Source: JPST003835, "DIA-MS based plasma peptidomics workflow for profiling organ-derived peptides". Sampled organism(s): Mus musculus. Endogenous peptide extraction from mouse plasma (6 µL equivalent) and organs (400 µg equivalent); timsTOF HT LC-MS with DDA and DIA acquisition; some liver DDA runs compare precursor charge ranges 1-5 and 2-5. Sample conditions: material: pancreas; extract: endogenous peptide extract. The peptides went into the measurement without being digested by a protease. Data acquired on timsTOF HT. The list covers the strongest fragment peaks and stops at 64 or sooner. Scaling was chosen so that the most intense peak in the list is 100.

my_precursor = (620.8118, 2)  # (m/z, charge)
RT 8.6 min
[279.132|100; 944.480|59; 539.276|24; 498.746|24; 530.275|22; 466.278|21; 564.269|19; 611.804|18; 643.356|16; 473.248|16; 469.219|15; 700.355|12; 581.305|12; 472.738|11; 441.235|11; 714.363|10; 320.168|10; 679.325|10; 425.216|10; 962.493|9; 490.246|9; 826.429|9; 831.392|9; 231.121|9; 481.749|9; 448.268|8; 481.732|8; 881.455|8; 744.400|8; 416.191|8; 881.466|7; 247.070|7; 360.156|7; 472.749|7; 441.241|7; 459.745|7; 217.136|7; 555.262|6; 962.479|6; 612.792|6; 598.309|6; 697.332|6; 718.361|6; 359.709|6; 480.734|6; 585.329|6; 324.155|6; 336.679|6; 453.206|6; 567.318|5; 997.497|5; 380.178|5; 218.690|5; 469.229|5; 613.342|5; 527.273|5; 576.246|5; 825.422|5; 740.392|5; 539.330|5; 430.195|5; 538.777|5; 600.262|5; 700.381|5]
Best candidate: IMDHTVKHPY
Assignment confidence: almost certain
Calculated mass: 1239.6070 Da
Explained intensity: 55%
Cleavages seen: 9 of 9
Organism: Mus musculus
Precursor neutral mass: 1239.609 Da
Residues the ladder does not order: none
Labelled peaks: 279.13: y2, 416.19: y3, 643.36: y5, 744.40: y6, 881.47: y7, 441.24: y7²⁺, 498.75: y8²⁺, 564.27: y9²⁺, 360.16: b3, 697.33: b6, 825.42: b7, 962.49: b8, 481.75: b8²⁺, 530.28: b9²⁺, 555.26: y9-H2O²⁺, 679.33: b6-H2O, 944.48: b8-H2O, 472.74: b8-H2O²⁺, 217.14: a2, 611.80: precursor-H2O²⁺, 453.21: internal DHTV, 466.28: internal HTVK